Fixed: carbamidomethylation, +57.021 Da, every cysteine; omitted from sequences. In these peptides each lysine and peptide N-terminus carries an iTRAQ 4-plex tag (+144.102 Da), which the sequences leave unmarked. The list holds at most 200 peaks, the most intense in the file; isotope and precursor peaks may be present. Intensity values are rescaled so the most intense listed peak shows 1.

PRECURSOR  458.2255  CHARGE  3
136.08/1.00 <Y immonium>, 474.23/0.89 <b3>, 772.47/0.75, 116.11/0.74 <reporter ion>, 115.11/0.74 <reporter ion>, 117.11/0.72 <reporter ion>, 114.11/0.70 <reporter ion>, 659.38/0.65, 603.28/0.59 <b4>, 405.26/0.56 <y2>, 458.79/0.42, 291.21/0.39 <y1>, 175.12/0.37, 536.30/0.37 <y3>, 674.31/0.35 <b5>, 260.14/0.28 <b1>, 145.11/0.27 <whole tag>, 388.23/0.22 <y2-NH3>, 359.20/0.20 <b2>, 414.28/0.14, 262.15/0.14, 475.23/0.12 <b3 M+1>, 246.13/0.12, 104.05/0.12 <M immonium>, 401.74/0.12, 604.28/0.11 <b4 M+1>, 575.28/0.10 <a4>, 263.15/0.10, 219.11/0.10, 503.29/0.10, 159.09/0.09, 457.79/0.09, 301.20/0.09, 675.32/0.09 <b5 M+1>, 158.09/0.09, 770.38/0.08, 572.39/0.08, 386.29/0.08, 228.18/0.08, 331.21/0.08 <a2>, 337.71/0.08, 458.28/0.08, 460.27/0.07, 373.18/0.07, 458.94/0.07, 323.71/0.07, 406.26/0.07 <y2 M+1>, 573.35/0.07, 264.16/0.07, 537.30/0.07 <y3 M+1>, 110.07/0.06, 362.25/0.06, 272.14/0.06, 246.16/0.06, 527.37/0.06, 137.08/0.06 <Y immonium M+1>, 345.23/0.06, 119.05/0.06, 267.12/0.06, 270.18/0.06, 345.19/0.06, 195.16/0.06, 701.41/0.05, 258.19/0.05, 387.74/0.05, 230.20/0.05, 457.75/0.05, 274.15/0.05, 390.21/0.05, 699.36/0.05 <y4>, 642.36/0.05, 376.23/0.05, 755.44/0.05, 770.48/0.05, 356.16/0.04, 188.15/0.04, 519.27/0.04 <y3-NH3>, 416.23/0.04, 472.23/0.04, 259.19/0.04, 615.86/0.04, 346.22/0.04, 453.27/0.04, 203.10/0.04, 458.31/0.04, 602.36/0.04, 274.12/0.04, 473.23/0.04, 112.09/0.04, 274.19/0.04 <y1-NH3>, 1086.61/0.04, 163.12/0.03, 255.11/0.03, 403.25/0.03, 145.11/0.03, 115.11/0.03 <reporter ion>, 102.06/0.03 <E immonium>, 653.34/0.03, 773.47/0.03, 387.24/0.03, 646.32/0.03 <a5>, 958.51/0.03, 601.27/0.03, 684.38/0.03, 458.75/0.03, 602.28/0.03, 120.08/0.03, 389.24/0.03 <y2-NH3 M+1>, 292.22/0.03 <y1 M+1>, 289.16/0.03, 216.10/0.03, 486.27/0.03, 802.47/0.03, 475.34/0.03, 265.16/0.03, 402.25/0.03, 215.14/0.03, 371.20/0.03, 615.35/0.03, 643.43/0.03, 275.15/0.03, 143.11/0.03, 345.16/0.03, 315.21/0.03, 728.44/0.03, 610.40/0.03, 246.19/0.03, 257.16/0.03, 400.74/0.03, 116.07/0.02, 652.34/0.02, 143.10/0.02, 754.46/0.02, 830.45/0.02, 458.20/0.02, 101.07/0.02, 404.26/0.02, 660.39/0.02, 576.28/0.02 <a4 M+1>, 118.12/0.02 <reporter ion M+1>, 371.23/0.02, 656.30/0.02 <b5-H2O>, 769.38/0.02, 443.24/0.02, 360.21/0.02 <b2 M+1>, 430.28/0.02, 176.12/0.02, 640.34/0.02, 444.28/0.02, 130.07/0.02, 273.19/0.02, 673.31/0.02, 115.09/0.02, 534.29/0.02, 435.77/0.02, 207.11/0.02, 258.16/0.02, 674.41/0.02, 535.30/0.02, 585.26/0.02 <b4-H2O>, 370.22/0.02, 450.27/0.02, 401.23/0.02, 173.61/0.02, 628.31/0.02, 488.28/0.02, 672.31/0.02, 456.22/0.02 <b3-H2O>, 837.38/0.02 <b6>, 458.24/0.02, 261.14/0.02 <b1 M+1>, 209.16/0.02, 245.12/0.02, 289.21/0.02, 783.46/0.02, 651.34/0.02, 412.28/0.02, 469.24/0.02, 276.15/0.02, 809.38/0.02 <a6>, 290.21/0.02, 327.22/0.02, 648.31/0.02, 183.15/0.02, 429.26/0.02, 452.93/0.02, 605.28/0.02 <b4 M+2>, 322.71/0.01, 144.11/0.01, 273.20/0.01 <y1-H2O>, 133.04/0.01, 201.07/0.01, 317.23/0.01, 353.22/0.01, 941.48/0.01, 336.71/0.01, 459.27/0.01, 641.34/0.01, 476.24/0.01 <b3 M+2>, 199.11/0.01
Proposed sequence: DVDEAYMNK, probability 0.99
Precursor mass error: -2.7 ppm
Share of listed intensity explained: 54%
Bonds covered: 8 of 8
Species: Mus musculus
Measured neutral mass: 1371.655 Da
Order not shown by the fragments: none

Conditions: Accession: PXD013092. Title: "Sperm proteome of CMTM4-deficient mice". Derived from Mus musculus. Protease used: trypsin. Instrument used: Q Exactive.